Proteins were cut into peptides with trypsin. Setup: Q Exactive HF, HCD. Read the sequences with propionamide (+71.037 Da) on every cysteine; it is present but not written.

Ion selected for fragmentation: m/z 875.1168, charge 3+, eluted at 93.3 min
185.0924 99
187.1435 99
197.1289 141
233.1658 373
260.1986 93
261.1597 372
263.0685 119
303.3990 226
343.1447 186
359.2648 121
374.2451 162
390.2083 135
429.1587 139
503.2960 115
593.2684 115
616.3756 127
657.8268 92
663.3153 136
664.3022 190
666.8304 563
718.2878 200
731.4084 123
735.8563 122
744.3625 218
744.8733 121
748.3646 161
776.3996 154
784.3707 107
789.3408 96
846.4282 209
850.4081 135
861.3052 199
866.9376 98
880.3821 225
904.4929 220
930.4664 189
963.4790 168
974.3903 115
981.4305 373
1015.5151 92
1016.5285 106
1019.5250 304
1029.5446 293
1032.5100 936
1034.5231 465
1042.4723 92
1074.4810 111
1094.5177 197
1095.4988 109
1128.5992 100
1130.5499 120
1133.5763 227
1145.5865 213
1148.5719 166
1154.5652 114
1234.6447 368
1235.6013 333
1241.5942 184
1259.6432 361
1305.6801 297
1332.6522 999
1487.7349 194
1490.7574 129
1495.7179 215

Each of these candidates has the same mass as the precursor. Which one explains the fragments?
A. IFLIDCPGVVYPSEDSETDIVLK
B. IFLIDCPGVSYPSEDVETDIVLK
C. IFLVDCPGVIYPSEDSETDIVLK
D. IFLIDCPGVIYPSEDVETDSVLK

A
Counting the matched b and y ions gives 16 for A, 7 for B, 14 for C and 8 for D.

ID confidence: 0.99
Fragment matches: [(233.1658, "a2"), (260.1986, "y2"), (261.1597, "b2"), (359.2648, "y3"), (374.2451, "b3"), (429.1587, "int(PSED)"), (657.8268, "y12-H2O^2"), (666.8304, "y12^2"), (748.3646, "y13^2"), (776.3996, "b6"), (866.9376, "y16-H2O^2"), (904.4929, "y8"), (930.4664, "b8"), (1019.5250, "y9"), (1029.5446, "b9"), (1128.5992, "b10"), (1130.5499, "y10-H2O"), (1148.5719, "y10"), (1235.6013, "y11"), (1332.6522, "y12"), (1495.7179, "y13")]